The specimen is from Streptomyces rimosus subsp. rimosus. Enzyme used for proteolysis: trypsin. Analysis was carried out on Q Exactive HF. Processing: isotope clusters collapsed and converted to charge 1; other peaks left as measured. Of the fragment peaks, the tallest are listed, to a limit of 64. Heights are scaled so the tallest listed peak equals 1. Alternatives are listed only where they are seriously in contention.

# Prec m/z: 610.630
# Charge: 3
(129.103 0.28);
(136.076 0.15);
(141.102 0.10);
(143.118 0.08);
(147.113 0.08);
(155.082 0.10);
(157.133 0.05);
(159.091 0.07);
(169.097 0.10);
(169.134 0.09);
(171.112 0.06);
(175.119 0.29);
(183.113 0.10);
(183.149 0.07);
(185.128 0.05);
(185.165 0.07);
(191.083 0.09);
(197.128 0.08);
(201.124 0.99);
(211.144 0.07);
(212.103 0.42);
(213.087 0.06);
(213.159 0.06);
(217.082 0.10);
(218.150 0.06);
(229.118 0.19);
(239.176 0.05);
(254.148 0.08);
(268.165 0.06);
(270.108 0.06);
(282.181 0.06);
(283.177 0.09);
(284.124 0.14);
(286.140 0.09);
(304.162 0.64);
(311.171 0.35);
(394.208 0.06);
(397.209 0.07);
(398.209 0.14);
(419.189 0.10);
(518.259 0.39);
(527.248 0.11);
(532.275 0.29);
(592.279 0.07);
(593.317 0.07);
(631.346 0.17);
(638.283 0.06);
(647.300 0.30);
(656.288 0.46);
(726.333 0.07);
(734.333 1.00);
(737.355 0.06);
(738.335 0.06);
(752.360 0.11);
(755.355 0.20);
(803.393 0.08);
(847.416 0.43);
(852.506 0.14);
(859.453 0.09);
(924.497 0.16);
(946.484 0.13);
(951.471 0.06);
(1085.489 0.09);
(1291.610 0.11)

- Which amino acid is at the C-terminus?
  Arginine (R).

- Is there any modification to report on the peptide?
  Negative.

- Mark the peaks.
  734.333 = y6 | 201.124 = a2 | 304.162 = y2 | 656.288 = internal PNVSEE | 847.416 = y7 | 212.103 = internal PN | 311.171 = internal PNV | 647.300 = y5 | 532.275 = y4 | 175.119 = y1 | 755.355 = b7 | 229.118 = b2 | 946.484 = y8 | 527.248 = internal PNVSE | 1291.610 = y11 | 419.189 = y3 | 217.082 = internal SE | 185.165 = internal VL-CO | 183.149 = internal IP-CO | 211.144 = internal IP | 738.335 = b7-NH3 | 213.159 = internal VL

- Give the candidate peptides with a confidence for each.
  DIPNVSEEVLSDLDER
Estimated confidence: 99%
Other possibilities: nothing close

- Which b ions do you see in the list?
  b2 and b7.

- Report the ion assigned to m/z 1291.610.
  m/z 1291.610 is labelled y11, which refers to the last 11 residues (SEEVLSDLDER), charge 1+.

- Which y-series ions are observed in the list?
  y1, y2, y3, y4, y5, y6, y7, y8 and y11.

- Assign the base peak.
  At m/z 734.333 the ion is y6, which denotes the last 6 residues (SDLDER), charge 1+.